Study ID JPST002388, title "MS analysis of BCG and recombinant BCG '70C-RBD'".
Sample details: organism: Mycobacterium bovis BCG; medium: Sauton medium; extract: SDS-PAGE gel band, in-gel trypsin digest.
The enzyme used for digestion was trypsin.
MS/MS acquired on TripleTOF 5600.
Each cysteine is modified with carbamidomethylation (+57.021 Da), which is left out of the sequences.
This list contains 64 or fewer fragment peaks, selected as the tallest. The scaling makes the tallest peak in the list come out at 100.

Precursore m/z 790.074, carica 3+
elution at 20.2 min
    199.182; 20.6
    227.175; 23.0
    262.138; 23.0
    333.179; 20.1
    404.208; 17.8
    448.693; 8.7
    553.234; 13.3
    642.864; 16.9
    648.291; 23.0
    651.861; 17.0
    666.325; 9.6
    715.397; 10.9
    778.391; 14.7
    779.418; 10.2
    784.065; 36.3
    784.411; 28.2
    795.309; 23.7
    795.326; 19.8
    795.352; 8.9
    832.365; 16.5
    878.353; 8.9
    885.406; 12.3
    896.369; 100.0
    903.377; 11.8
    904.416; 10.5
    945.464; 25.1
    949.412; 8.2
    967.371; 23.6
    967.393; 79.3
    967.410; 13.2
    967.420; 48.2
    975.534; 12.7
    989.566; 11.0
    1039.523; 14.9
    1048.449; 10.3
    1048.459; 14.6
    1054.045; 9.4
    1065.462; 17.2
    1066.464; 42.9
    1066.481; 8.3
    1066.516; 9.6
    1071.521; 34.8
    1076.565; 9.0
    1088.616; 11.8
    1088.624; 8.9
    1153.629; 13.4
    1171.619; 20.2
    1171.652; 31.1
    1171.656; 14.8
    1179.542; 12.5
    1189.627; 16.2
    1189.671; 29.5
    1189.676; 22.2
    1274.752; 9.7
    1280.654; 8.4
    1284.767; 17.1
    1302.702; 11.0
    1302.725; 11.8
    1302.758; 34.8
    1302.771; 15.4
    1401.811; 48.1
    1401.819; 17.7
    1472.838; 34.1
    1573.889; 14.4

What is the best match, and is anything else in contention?
ILTEANHPLVTLVATM[Oxidation]DEAADK (confidence 0.98)

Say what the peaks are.
a2+ at 199.182, b2+ at 227.175, y2+ at 262.138, y3+ at 333.179, y4+ at 404.208, y8++ at 448.693, b12-H2O++ at 642.864, y6+ at 648.291, b7+ at 779.418, p-H2O+++ at 784.065, p-NH3+++ at 784.411, y7+ at 795.326, y8-H2O+ at 878.353, y8+ at 896.369, y9+ at 967.410, y20-CH4SO++ at 1039.523, y10-H2O+ at 1048.459, b20++ at 1054.045, y10+ at 1066.464, y20++ at 1071.521, b10+ at 1088.616, b11-H2O+ at 1171.652, y11+ at 1179.542, b11+ at 1189.671, a12+ at 1274.752, b12+ at 1302.758, b13+ at 1401.811, b14+ at 1472.838, b15+ at 1573.889

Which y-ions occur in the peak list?
y2, y3, y4, y6, y7, y8, y9, y10, y11 and y20.

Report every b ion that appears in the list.
b2, b7, b10, b11, b12, b13, b14, b15 and b20.

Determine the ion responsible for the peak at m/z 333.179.
The peak at m/z 333.179 comes from y3+, that is, the last 3 residues (ADK), charge 1+.

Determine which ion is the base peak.
What appears at m/z 896.369 is y8+, namely the last 8 residues (TMDEAADK), charge 1+.